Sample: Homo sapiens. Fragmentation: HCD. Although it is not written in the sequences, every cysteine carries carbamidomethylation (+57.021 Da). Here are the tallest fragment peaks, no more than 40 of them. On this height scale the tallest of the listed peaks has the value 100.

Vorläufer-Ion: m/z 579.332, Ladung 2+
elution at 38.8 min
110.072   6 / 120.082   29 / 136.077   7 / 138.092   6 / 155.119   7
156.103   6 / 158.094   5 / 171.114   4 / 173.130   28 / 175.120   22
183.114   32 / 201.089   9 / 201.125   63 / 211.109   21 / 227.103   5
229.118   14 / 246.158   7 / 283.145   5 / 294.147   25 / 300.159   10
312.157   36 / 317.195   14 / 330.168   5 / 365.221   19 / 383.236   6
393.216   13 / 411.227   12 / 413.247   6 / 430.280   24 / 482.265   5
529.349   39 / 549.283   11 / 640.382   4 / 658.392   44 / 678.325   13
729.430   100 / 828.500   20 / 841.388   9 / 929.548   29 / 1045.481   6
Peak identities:
| m/z | ion |
|---|---|
| 158.094 | y1-NH3 |
| 171.114 | int VA |
| 175.120 | y1 |
| 201.089 | int AE |
| 201.125 | a2 |
| 211.109 | b2-H2O |
| 229.118 | b2 |
| 246.158 | y2 |
| 300.159 | int VAE |
| 312.157 | b3-H2O |
| 317.195 | y3 |
| 330.168 | b3 |
| 365.221 | y7++ |
| 411.227 | b4-H2O |
| 430.280 | y4 |
| 482.265 | b5-H2O |
| 529.349 | y5 |
| 640.382 | y6-H2O |
| 658.392 | y6 |
| 729.430 | y7 |
| 828.500 | y8 |
| 929.548 | y9 |
Matches:
* EVTVAEVLAAR (0.99)
Modifications: none
Calculated mass: 1156.6452 Da
Share of listed intensity explained: 70%
Species: Homo sapiens
Stretches of unproven order: E1-V2